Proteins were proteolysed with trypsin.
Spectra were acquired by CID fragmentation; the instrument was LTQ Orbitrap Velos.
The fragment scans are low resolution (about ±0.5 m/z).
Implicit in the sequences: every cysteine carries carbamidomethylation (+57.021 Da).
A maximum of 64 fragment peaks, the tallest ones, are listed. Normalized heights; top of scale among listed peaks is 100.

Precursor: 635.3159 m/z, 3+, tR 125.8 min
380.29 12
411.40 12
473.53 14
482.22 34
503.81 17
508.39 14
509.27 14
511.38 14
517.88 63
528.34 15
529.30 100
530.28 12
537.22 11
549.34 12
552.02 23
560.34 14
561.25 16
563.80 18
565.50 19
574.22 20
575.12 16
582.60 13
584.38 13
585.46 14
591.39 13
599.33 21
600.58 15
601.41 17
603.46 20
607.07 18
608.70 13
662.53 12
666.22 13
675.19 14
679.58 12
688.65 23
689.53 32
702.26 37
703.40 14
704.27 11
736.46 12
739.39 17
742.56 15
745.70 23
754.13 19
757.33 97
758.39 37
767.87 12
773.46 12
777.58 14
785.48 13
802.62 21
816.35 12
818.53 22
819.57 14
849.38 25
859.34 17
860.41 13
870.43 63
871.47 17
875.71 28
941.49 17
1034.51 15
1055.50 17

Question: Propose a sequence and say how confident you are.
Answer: M[Oxidation]K[Label:13C(6)15N(2)]GFDVFNALDLMENK[Label:13C(6)15N(2)] (prob. 99%)

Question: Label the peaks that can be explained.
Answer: y4 529.30 | y6 757.33 | y7 870.43 | y8 941.49 | y9 1055.50 | y9 2+ 528.34 | b6 702.26 | b7 849.38 | b8 2+ 482.22 | b9 1034.51 | b9 2+ 517.88 | b10 2+ 574.22 | b13 2+ 754.13 | b14 2+ 818.53 | y4 M+1 530.28 | b6 M+1 703.40 | y6 M+1 758.39 | y7 M+1 871.47

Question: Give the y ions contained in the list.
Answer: y4, y6, y7, y8 and y9.

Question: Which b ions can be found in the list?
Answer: b6, b7, b8, b9, b10, b13 and b14.

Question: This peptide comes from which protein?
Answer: Glycylpeptide N-tetradecanoyltransferase 1 (NMT1, P30419), residues 444 to 459.